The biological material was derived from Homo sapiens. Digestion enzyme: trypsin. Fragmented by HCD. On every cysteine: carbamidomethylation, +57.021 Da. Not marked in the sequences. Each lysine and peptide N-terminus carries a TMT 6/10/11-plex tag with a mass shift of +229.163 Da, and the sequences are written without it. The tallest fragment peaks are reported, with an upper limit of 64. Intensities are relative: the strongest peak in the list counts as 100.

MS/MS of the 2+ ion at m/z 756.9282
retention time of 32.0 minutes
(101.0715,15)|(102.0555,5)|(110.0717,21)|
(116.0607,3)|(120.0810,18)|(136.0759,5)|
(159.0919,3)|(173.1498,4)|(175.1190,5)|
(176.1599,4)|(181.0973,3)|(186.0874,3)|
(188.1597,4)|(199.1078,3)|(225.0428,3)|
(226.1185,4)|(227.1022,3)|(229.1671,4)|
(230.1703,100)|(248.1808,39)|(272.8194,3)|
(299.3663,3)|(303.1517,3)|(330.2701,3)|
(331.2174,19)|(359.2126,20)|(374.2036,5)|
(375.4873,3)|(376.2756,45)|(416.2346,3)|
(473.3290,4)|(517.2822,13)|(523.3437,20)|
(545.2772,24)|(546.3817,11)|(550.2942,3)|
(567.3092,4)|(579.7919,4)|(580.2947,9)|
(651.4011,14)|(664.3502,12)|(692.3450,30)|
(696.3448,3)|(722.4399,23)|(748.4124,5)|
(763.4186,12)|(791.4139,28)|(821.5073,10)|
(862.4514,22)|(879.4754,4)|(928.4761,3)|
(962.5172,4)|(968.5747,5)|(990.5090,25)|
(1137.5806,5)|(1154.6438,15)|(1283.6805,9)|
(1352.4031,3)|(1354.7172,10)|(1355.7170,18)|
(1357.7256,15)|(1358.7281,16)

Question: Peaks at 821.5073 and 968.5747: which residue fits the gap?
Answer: The match is phenylalanine (F): gap 147.0674, residue mass 147.0684.

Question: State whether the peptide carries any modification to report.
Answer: No.

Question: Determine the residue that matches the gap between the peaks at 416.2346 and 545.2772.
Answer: The interval measures 129.0426 and matches glutamate (E), residue mass 129.0426.

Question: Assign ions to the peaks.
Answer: immonium Q (101.07), immonium E (102.06), immonium F (120.08), whole tag (230.17), a1 (331.22), b1 (359.21), y1 (376.28), b2 (416.23), a3 (517.28), y2 (523.34), b3 (545.28), y3 (651.40), a4 (664.35), b4 (692.35), y4 (722.44), p-NH3²⁺ (748.41), a5 (763.42), b5 (791.41), y5 (821.51), b6 (862.45), a7 (962.52), y6 (968.57), b7 (990.51), b8 (1137.58), y8 (1154.64)

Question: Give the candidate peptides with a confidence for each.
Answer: EGEFVAQFK - 0.99

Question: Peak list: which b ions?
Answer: b1, b2, b3, b4, b5, b6, b7 and b8.